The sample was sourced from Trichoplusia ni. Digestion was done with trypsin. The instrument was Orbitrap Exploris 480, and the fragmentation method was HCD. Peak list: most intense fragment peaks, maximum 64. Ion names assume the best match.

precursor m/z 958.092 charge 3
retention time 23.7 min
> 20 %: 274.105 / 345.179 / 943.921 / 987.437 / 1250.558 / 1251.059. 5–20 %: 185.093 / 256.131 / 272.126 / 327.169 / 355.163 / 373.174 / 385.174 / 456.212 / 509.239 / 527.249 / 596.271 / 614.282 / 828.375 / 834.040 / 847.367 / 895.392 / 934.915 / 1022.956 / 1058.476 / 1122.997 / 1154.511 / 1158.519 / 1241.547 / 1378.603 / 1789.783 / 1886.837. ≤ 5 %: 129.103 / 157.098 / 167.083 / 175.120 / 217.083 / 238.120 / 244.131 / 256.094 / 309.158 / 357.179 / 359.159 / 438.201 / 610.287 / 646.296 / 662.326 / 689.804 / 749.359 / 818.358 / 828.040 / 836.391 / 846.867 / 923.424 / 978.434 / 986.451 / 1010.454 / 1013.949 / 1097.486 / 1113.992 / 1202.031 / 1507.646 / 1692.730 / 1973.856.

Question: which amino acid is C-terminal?
R, that is, arginine.

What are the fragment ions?
175.12 [y1+], 662.33 [y8+], 749.36 [y9+], 836.39 [y10+], 923.42 [y11+], 1010.45 [y12+], 1097.49 [y13+], 1154.51 [y14+], 1241.55 [y15+], 1378.60 [y16+], 689.80 [y16++], 1507.65 [y17+], 818.36 [y19++], 1692.73 [y20+], 846.87 [y20++], 1789.78 [y21+], 895.39 [y21++], 1886.84 [y22+], 943.92 [y22++], 1973.86 [y23+], 987.44 [y23++], 1022.96 [y24++], 1058.48 [y25++], 1123.00 [y26++], 1158.52 [y27++], 1202.03 [y28++], 1250.56 [y29++], 217.08 [b2+], 274.11 [b3+], 373.17 [b4+], 828.38 [b9+], 986.45 [b11+], 934.92 [y22-H2O++], 978.43 [y23-H2O++], 1013.95 [y24-H2O++], 1113.99 [y26-H2O++], 256.09 [b3-H2O+], 355.16 [b4-H2O+], 610.29 [b7-H2O+], 345.18 [a4+], 129.10 [int. GV-CO], 157.10 [int. GV], 167.08 [int. PS-H2O], 185.09 [int. PS], 238.12 [int. PSA-H2O], 256.13 [int. PSA], 272.13 [int. N(deam)GV], 309.16 [int. PPGG], 327.17 [int. AASP], 359.16 [int. SAEA], 385.17 [int. PSAE], 456.21 [int. PSAEA], 509.24 [int. PPGGAE], 527.25 [int. PSAEAA], 847.37 [y20++ isotope], 1251.06 [y29++ isotope]

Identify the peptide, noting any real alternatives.
TN(deam)GVPSAEAASPPGGAEHSGSSSSSGGSASGAR (confident, 98%)